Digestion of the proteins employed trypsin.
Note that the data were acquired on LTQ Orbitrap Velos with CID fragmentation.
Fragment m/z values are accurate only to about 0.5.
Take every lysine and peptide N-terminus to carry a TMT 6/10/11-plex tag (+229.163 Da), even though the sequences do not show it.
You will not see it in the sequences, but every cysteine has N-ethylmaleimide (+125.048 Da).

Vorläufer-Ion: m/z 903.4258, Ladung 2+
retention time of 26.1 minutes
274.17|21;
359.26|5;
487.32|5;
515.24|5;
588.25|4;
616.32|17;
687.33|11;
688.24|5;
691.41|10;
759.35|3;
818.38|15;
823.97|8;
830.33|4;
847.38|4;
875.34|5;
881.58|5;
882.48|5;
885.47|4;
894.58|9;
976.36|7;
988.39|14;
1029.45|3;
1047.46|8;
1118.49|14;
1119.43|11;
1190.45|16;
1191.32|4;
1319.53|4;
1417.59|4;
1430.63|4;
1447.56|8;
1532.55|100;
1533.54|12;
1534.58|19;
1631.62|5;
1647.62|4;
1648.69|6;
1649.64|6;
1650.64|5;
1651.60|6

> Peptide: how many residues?
The peptide has 14 residues.

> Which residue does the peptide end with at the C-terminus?
The residue is arginine (R).

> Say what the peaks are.
  274.17 y2 +VR
  688.24 y5 +CAD
  759.35 y6 +A
  830.33 y7 +A
  988.39 y9 +GT
  1119.43 y10 +M
  1190.45 y11 +A
  1319.53 y12 +E
  1447.56 y13 +Q
  359.26 b1 +E
  487.32 b2 +Q
  616.32 b3 +E
  687.33 b4 +A
  818.38 b5 +M
  875.34 b6 +G
  976.36 b7 +T
  1047.46 b8 +A
  1118.49 b9 +A
  1417.59 b11 +CA
  1532.55 b12 +D
  1631.62 b13 +V
  1430.63 y13-NH3
  1029.45 b8-H2O
  588.25 a3
  847.38 a6
  894.58 prec-H2O++
  1191.32 y11 M+1
  1533.54 b12 M+1

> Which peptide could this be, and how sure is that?
EQEAMGTAACADVR
Estimated probability: 99%

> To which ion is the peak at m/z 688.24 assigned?
You are looking at y5 at m/z 688.24, which corresponds to the last 5 residues (CADVR), charge 1+.

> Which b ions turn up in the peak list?
b1, b2, b3, b4, b5, b6, b7, b8, b9, b11, b12 and b13.

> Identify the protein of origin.
Vacuolar protein sorting-associated protein 52 homolog (Vps52, Q8C754), residues 211 to 224.